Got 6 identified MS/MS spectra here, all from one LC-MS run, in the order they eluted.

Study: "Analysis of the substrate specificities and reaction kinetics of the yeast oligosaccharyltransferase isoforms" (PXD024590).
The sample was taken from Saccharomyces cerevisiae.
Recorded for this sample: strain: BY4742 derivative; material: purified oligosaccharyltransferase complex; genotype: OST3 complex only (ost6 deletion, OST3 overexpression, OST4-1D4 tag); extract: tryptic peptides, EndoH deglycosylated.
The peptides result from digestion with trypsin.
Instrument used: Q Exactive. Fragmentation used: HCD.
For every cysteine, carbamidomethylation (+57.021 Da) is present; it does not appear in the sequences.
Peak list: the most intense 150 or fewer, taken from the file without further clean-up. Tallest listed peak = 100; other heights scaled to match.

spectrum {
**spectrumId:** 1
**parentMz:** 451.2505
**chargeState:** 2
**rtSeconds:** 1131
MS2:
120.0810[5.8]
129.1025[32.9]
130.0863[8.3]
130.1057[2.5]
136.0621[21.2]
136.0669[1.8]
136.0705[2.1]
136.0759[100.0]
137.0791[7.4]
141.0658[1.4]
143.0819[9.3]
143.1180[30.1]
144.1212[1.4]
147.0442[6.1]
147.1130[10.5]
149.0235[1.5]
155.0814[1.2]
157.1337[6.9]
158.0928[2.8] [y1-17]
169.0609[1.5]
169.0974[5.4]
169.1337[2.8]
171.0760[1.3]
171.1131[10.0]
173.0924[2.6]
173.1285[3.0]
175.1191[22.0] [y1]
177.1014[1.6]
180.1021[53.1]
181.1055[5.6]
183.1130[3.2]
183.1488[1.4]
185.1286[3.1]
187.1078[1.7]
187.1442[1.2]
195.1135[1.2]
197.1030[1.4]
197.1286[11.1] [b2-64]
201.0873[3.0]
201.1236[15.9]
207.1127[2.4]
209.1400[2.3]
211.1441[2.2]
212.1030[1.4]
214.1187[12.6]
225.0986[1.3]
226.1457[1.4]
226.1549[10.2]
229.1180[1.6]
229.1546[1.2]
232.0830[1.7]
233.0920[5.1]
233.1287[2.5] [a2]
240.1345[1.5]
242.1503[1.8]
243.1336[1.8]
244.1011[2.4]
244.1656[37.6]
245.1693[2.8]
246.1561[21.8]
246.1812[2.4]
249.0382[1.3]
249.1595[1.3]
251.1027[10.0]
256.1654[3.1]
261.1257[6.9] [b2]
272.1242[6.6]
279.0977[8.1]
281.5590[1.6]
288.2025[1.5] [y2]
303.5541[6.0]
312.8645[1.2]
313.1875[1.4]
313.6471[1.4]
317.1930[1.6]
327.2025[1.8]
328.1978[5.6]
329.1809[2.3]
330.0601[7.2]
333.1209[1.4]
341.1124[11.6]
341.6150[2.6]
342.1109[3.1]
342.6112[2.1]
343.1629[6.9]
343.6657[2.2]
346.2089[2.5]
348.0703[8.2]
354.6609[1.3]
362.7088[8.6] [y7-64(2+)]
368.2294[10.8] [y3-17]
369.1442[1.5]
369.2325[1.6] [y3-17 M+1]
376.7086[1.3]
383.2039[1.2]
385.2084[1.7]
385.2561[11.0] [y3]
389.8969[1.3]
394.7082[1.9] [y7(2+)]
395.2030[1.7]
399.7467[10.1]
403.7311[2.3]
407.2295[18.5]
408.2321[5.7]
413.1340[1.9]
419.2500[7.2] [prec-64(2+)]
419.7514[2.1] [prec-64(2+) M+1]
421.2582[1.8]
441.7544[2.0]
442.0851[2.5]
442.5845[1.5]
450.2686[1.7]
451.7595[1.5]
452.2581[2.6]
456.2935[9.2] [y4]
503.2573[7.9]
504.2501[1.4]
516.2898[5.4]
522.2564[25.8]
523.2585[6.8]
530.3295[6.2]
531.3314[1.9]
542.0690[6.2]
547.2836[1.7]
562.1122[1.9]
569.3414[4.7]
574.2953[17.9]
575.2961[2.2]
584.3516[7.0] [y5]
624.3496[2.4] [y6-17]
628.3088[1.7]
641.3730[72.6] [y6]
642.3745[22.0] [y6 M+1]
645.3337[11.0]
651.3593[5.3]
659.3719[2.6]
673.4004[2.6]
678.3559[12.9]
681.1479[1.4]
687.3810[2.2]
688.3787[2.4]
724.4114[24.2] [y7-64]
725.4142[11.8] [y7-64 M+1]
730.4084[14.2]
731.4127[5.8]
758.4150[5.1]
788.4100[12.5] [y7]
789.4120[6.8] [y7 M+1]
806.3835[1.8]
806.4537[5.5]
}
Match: IM[+15.9949]GQAPIR (prob. 0.99)
Monoisotopic mass: 900.4851 Da

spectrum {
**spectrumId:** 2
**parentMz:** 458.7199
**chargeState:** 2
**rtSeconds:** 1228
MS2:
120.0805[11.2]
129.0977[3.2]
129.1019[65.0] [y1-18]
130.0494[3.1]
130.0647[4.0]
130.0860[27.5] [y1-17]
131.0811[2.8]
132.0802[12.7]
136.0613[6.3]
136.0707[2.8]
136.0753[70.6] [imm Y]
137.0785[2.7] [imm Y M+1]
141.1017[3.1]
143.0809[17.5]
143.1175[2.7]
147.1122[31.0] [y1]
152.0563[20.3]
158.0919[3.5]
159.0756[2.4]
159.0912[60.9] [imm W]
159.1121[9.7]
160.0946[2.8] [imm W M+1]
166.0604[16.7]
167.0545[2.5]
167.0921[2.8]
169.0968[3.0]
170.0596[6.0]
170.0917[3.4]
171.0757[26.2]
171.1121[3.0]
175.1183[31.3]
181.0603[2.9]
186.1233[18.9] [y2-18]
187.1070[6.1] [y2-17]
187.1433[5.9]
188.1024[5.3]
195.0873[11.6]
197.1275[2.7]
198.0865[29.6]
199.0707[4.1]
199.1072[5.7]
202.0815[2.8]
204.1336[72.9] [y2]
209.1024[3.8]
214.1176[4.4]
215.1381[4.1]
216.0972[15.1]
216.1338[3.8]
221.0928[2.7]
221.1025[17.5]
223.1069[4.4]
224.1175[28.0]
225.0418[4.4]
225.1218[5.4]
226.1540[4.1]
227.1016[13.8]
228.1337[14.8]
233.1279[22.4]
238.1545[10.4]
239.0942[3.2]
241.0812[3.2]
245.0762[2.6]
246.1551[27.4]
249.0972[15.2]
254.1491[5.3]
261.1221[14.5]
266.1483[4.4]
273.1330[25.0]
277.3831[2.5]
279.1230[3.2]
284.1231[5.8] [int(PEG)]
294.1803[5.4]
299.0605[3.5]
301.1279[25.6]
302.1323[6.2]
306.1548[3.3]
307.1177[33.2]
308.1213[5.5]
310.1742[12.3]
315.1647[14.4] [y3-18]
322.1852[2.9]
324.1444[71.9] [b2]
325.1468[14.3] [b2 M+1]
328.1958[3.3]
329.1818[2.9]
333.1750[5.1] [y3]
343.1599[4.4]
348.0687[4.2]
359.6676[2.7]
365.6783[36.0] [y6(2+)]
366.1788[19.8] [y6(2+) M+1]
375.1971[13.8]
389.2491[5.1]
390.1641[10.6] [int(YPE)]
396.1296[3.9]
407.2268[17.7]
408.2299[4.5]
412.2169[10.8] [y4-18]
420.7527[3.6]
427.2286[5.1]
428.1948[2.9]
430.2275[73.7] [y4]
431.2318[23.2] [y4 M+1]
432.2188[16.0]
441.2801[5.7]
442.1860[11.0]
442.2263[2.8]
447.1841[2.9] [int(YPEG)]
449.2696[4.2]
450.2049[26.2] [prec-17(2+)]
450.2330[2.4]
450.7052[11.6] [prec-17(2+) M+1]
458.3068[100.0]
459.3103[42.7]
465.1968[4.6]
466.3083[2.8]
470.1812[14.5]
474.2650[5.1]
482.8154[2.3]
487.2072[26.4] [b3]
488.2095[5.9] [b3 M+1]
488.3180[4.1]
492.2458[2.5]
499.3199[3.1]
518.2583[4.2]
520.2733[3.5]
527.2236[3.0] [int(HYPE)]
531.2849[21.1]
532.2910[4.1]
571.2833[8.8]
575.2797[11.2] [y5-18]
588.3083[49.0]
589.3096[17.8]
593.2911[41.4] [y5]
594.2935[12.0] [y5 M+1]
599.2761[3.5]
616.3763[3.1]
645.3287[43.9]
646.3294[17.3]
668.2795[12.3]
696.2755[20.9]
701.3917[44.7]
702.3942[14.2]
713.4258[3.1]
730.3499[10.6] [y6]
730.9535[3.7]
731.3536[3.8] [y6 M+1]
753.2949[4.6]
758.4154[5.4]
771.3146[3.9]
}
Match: WHYPEGK (prob. 0.99)
Monoisotopic mass: 915.4239 Da

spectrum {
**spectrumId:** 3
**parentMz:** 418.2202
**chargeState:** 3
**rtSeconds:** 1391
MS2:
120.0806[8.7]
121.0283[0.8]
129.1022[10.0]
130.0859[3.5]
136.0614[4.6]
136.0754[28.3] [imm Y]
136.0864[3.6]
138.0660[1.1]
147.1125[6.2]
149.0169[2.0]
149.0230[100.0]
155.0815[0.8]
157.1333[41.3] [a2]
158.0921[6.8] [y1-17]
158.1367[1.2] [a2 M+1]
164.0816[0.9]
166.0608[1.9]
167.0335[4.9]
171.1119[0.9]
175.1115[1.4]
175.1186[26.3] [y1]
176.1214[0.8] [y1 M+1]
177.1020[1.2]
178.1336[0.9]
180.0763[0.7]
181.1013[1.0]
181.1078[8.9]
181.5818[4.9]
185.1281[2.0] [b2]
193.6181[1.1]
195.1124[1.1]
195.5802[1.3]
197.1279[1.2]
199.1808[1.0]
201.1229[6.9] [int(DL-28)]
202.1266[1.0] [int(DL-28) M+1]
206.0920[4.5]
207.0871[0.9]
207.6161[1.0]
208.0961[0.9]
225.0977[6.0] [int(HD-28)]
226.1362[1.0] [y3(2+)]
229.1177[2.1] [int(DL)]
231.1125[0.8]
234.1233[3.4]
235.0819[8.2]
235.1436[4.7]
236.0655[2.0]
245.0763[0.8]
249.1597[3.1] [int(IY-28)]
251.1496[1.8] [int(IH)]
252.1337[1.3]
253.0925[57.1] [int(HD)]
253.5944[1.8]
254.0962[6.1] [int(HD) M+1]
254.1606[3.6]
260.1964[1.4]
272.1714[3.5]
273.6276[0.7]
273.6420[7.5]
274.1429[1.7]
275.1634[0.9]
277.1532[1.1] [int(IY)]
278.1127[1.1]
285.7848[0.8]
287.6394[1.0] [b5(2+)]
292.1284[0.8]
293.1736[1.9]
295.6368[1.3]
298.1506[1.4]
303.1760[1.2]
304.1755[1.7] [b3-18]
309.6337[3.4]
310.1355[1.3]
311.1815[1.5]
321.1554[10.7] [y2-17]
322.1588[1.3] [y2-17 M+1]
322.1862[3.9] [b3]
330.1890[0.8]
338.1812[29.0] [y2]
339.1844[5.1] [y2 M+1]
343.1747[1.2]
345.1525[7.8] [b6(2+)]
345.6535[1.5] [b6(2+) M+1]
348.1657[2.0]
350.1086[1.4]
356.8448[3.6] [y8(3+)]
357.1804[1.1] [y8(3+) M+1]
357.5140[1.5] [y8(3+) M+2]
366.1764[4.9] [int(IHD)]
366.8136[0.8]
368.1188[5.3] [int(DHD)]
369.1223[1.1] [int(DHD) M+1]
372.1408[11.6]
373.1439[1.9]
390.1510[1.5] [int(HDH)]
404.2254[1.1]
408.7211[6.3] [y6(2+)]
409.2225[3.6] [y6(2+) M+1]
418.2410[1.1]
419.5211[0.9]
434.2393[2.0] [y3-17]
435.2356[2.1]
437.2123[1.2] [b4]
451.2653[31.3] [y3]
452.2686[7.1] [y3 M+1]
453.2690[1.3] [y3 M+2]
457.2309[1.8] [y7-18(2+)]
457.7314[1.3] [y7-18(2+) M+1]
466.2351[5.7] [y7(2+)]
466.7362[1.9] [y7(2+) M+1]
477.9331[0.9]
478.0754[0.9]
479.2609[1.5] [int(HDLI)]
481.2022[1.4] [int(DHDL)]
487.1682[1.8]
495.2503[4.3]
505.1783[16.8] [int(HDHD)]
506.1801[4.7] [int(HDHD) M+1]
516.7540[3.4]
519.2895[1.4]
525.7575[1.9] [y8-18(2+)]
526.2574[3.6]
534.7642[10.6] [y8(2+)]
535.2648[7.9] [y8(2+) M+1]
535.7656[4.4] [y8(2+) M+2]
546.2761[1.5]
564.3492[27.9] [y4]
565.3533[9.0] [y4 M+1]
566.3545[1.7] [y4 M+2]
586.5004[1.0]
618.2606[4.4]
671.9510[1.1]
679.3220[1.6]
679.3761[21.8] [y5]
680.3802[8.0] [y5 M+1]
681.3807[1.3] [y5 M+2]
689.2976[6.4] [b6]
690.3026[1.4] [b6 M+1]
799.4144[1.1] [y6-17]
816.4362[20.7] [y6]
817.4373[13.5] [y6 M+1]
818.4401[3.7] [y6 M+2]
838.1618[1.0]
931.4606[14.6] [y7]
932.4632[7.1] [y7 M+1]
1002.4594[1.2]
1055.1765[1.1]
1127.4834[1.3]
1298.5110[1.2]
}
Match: AIHDHDLIYR (prob. 0.99)
Monoisotopic mass: 1251.6360 Da

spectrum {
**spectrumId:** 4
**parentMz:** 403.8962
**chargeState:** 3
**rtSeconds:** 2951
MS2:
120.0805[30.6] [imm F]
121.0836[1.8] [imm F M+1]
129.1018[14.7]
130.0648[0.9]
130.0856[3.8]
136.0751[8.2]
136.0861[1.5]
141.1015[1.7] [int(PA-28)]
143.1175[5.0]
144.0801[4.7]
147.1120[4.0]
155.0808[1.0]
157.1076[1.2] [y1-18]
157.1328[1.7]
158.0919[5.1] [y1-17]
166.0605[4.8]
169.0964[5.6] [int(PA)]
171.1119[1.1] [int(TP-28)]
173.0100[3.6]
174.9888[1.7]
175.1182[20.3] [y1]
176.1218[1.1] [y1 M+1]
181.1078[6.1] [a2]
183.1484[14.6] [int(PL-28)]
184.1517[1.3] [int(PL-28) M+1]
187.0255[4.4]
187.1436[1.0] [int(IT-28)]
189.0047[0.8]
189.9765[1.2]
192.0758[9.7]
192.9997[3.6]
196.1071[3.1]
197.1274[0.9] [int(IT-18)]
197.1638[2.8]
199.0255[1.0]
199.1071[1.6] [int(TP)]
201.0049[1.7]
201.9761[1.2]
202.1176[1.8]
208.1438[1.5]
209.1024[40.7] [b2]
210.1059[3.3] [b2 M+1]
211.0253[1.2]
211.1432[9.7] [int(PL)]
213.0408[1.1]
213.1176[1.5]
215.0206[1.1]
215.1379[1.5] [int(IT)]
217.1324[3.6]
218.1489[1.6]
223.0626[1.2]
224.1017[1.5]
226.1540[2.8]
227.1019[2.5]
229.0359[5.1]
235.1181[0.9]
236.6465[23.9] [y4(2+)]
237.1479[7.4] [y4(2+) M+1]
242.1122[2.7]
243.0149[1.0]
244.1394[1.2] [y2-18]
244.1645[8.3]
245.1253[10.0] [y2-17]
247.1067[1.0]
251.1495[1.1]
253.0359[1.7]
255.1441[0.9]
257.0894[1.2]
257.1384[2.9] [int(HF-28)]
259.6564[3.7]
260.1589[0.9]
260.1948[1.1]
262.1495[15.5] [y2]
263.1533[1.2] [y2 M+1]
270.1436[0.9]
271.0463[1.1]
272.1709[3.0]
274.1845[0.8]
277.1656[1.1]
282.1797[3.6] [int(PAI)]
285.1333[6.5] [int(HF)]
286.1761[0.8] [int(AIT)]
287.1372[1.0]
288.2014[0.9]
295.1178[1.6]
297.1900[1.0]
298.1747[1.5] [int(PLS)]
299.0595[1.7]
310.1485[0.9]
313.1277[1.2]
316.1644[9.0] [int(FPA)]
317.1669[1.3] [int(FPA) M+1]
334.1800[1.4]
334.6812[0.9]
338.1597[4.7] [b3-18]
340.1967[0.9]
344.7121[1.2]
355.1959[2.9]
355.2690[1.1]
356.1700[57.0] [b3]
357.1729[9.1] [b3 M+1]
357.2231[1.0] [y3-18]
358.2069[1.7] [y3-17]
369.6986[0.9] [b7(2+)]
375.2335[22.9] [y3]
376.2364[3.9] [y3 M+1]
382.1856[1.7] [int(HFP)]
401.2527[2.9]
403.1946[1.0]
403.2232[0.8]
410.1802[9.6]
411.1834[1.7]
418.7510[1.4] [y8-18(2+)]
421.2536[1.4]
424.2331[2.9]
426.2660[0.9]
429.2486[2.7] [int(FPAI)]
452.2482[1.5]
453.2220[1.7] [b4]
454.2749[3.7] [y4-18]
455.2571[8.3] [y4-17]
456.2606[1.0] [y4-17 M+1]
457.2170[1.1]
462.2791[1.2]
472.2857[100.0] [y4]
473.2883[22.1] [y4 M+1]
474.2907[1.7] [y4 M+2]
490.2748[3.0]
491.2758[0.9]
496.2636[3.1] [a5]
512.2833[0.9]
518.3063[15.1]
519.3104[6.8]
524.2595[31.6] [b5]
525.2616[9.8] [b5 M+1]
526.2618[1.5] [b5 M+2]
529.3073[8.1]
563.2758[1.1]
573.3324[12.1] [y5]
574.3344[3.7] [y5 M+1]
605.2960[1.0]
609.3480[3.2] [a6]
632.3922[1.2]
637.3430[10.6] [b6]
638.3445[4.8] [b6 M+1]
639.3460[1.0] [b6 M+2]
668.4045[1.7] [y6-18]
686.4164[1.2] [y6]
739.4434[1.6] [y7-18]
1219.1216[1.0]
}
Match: AHFPAITPLSR (prob. 0.99)
Monoisotopic mass: 1208.6666 Da

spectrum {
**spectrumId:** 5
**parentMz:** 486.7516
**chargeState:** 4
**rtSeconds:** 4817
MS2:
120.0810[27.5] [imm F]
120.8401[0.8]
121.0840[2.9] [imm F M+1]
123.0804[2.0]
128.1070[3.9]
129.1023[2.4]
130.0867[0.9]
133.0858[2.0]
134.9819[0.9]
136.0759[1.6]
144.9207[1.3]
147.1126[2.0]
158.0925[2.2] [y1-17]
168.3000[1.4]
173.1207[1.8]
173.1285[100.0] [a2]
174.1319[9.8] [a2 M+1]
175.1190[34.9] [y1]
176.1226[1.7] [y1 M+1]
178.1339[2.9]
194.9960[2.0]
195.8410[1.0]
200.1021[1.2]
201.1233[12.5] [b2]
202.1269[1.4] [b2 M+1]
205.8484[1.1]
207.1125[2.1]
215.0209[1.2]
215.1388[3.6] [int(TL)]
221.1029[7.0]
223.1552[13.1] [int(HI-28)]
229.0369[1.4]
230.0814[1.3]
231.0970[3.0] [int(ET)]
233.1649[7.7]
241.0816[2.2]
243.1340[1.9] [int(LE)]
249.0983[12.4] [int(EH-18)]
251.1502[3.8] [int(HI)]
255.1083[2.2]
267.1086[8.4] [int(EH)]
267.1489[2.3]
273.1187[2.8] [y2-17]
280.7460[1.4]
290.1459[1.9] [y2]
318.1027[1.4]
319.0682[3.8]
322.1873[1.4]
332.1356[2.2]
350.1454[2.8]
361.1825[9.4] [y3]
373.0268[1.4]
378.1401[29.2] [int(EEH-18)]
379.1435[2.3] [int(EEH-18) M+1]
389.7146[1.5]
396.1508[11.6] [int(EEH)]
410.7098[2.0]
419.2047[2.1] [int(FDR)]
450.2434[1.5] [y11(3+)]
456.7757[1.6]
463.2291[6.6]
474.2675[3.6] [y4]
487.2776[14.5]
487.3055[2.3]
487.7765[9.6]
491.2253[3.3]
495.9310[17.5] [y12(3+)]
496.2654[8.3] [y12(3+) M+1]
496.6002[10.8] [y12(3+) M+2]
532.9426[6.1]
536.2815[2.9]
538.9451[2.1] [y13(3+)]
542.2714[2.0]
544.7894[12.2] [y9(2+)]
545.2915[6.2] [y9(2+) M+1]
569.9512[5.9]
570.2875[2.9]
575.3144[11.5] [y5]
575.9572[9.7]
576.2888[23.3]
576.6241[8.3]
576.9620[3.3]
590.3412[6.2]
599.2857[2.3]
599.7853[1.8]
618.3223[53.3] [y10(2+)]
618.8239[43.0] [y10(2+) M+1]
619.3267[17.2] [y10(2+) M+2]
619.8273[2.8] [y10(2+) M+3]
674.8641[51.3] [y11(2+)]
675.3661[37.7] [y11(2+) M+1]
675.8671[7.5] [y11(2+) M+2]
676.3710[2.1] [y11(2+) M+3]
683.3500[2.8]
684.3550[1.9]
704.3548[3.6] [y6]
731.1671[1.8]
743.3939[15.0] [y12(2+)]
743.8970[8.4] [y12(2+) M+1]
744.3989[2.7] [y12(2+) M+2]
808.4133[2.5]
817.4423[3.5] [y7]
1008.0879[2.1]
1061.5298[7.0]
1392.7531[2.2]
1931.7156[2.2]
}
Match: SLEEHIFDRLETLADR (prob. 0.99)
Monoisotopic mass: 1942.9749 Da

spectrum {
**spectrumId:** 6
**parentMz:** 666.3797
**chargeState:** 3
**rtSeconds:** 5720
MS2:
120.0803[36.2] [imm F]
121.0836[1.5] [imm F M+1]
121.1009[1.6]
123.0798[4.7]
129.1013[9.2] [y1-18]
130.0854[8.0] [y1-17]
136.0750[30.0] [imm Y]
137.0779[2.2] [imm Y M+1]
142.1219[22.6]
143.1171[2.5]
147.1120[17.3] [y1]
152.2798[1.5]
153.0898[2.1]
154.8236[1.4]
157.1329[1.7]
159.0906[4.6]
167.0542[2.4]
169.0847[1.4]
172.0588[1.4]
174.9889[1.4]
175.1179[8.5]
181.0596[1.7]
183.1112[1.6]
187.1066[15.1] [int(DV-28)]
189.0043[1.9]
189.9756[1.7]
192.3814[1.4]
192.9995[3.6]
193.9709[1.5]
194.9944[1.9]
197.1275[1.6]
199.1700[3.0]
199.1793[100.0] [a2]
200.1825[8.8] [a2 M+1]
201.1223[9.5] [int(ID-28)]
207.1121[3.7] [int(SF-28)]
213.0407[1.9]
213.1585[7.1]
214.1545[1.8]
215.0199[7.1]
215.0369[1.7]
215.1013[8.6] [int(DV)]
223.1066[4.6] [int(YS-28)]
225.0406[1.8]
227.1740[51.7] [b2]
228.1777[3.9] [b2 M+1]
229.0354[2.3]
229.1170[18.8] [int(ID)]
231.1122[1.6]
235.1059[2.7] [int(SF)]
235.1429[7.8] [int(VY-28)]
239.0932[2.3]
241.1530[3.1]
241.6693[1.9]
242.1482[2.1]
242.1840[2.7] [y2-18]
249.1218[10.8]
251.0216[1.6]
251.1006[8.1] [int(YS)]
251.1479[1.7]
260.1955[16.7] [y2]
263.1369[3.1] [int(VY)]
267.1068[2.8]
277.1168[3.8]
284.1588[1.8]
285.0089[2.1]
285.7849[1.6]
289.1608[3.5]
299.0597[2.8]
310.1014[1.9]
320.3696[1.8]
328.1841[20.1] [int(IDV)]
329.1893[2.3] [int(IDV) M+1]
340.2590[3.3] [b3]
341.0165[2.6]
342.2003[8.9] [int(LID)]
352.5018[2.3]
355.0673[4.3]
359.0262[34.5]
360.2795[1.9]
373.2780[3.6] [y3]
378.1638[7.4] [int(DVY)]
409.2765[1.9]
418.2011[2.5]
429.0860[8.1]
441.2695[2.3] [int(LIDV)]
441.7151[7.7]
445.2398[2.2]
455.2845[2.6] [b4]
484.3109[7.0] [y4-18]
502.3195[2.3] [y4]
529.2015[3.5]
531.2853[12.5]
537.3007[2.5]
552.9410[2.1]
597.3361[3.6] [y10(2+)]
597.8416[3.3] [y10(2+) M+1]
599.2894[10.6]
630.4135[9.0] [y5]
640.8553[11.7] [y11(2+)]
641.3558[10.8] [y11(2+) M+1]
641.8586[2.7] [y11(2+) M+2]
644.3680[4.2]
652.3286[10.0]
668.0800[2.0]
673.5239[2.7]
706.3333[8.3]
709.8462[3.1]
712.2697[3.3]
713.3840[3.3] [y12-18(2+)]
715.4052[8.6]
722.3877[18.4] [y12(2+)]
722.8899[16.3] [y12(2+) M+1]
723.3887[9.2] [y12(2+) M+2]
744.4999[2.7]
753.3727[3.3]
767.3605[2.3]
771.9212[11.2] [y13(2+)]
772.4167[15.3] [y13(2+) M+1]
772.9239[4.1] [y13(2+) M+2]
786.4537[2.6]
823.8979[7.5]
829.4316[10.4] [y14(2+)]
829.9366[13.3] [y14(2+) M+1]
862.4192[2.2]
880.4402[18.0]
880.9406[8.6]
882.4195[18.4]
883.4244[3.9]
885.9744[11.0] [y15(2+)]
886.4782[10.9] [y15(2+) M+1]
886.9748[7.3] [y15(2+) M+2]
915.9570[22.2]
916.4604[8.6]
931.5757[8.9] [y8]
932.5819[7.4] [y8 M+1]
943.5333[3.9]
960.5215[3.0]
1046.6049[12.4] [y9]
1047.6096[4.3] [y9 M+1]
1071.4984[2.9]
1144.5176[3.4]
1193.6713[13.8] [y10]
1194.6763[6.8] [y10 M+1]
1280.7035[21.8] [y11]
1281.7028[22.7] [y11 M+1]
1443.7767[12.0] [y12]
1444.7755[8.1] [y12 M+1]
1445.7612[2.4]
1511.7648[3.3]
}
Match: LLIDVYSFDSTLKEILK (prob. 0.99)
Monoisotopic mass: 1996.1132 Da